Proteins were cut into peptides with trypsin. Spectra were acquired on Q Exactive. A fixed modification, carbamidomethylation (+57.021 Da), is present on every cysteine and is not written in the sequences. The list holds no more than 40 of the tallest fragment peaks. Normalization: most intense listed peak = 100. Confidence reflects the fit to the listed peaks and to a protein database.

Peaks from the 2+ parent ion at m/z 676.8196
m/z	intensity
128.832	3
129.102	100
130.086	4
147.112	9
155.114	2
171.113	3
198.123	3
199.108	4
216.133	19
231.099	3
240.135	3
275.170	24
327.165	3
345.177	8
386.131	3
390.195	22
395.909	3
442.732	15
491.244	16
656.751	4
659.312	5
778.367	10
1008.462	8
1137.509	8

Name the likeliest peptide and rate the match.
SKETETWTN(deam)GAK (confidence 99%)

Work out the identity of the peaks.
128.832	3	?
129.102	100	y1-H2O
130.086	4	y1-NH3
147.112	9	y1
155.114	2	?
171.113	3	?
198.123	3	b2-H2O
199.108	4	b2-NH3
216.133	19	b2
231.099	3	?
240.135	3	?
275.170	24	y3
327.165	3	b3-H2O
345.177	8	b3
386.131	3	?
390.195	22	y4
395.909	3	?
442.732	15	?
491.244	16	y5
656.751	4	?
659.312	5	y6-H2O
778.367	10	y7
1008.462	8	y9
1137.509	8	y10